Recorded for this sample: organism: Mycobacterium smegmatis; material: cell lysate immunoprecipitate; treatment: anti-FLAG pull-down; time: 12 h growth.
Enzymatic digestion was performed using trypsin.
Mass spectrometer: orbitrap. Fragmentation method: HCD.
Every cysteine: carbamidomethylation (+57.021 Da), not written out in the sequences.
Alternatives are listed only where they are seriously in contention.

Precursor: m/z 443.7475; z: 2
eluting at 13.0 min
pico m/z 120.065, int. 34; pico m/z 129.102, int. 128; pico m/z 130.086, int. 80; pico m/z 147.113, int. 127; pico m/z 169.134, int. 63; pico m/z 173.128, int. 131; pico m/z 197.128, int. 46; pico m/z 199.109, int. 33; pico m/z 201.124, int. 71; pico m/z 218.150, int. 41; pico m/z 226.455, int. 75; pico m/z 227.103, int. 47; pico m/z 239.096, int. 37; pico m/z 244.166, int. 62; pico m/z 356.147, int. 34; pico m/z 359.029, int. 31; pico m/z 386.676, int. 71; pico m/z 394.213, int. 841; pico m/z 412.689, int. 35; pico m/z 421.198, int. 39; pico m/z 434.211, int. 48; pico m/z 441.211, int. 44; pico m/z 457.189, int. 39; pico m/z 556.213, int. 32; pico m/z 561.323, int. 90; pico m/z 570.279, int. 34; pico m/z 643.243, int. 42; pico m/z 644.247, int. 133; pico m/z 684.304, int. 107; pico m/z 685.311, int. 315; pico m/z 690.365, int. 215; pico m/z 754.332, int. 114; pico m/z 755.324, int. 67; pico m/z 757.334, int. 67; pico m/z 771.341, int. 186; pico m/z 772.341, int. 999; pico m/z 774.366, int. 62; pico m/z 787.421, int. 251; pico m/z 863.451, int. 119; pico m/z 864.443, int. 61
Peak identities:
147.11,y1 +K
218.15,y2 +A
561.32,y5 +ETL
690.37,y6 +E
787.42,y7 +P
394.21,y7++
197.13,b2 +VP
129.10,y1-H2O
130.09,y1-NH3
201.12,y2-NH3
169.13,a2
356.15,int(PEE)
570.28,int(PEETL)
Sequence: VPEETLAK (99%)
Mods: none
Share of listed intensity explained: 40%
Backbone bonds with an ion: 5 of 7
Precursor neutral mass: 885.480 Da
Order not fixed by the main ion series: E4-L6